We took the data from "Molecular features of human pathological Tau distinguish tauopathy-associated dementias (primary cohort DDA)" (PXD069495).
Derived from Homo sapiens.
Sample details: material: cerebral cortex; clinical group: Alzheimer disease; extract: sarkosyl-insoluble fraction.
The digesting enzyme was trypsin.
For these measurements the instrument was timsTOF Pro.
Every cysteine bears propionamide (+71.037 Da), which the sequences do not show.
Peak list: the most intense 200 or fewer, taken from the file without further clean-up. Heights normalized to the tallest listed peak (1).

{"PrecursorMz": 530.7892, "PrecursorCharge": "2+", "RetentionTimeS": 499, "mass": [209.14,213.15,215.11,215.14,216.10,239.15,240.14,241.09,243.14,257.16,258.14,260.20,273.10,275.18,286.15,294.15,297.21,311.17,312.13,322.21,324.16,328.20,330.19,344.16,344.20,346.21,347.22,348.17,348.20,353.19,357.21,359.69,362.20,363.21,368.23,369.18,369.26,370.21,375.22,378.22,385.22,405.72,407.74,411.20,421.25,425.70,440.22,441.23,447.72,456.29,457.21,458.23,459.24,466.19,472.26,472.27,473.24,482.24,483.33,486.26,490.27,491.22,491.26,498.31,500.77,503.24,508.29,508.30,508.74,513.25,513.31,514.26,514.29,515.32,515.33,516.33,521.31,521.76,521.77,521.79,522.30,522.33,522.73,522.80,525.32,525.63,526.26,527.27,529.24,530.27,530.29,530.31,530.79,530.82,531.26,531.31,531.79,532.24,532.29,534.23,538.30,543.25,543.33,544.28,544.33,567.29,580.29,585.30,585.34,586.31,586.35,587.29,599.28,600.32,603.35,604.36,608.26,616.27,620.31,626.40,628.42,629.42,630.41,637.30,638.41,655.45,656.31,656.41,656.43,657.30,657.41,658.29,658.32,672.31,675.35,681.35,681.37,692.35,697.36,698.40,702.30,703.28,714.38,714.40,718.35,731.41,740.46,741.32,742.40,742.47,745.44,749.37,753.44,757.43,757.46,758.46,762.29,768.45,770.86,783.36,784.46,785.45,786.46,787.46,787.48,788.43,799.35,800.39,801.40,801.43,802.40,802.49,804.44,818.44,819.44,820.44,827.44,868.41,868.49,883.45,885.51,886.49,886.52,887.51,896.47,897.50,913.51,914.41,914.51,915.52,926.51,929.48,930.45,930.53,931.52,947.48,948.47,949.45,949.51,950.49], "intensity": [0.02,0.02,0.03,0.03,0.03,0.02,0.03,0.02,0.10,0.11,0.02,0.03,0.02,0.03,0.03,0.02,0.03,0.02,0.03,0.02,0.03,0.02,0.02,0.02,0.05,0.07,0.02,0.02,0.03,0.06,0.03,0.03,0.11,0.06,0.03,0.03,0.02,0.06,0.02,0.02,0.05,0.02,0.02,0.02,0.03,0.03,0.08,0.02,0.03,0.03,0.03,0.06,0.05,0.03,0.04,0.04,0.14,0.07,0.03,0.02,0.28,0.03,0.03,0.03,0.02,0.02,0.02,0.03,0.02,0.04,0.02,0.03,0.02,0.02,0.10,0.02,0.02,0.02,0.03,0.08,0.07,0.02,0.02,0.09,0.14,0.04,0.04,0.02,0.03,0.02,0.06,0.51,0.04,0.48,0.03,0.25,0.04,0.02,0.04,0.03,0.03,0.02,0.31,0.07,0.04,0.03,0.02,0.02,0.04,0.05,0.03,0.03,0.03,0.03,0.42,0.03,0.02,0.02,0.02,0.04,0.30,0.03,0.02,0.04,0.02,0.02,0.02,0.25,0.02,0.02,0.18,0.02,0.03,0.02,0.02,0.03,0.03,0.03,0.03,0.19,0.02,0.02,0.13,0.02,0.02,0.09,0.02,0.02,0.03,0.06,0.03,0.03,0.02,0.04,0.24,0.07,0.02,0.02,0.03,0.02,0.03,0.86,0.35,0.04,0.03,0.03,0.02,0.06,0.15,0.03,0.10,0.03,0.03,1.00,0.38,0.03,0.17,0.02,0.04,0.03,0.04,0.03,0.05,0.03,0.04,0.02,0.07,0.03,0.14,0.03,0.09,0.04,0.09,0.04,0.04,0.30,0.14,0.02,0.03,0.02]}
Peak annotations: 215.14 (a2), 243.14 (b2), 257.16 (y2-H2O), 258.14 (y2-NH3), 275.18 (y2), 344.16 (internal QSQ), 344.20 (y3-H2O), 357.21 (y6-H2O^2+), 362.20 (y3), 440.22 (b4-H2O), 458.23 (b4), 472.26 (y4-H2O), 473.24 (y4-NH3), 490.27 (y4), 530.79 (precursor^2+), 585.34 (y5-H2O), 586.31 (y5-NH3), 586.35 (y5-H2O 13C), 603.35 (y5), 681.35 (b6-H2O), 714.38 (y6-NH3), 731.41 (y6), 801.40 (y7-NH3), 802.40 (y7-NH3 13C), 818.44 (y7), 819.44 (y7 13C), 820.44 (y7 13C2), 929.48 (y8-H2O), 930.45 (y8-NH3), 947.48 (y8), 948.47 (y8 13C)
Ranking: {"LESQLQSQK": "near certain"}
Modifications: none
Molecular formula: C44H77N13O17
Calculated monoisotopic mass: 1059.5560 Da
Precursor error: +7.4 ppm
Explained intensity: 31%
Bonds covered: 7 of 8
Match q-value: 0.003
Source protein: Unconventional myosin-Va (MYO5A, Q9Y4I1)
Residues: 1349-1357
Organism: Homo sapiens
Observed mass: 1059.564 Da